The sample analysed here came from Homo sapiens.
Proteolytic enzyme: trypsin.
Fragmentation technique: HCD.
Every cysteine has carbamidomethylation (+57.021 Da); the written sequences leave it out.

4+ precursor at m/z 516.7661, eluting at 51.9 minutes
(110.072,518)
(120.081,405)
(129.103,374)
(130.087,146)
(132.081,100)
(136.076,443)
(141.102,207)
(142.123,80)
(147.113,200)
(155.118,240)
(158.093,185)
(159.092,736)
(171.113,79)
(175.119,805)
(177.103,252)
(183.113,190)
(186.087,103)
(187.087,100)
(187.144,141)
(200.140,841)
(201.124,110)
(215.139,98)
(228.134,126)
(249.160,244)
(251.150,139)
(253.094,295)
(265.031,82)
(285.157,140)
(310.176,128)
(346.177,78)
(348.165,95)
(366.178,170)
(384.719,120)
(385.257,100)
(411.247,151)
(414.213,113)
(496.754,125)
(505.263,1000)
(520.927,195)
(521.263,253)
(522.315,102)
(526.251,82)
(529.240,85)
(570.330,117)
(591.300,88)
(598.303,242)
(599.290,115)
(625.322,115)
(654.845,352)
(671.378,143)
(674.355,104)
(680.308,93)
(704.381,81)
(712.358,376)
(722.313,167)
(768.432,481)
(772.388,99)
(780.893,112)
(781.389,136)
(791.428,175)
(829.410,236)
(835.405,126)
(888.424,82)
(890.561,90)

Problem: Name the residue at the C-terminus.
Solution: Arginine [R].

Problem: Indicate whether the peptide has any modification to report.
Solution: No, nothing to report.

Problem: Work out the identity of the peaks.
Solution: {"y1": 175.119, "y3": 411.247, "y8 2+": 505.263, "y9 2+": 598.303, "y10 2+": 654.845, "y11 2+": 712.358, "y12 2+": 780.893, "y12 3+": 520.927, "b2": 228.134, "y1-NH3": 158.093, "y8-NH3 2+": 496.754, "a2": 200.140, "LH internal": 251.150, "HD internal": 253.094, "LHD internal": 366.178, "YLH internal": 414.213, "YLHD internal": 529.240, "imm. H": 110.072, "imm. Y": 136.076, "imm. W": 159.092, "y12 3+ isotope": 521.263, "y12 2+ isotope": 781.389}

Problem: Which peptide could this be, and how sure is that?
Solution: NIYLHDIWPSREEVHR - confident, 99%

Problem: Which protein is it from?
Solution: Iron-responsive element-binding protein 2 (IREB2, P48200), residues 658 to 673.

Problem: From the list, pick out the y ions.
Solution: y1, y3, y8, y9, y10, y11 and y12.

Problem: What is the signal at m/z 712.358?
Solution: The peak at m/z 712.358 comes from y11 2+, that is, the last 11 residues (DIWPSREEVHR), charge 2+.

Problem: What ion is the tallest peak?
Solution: The ion at m/z 505.263 is y8 2+, corresponding to the last 8 residues (PSREEVHR), charge 2+.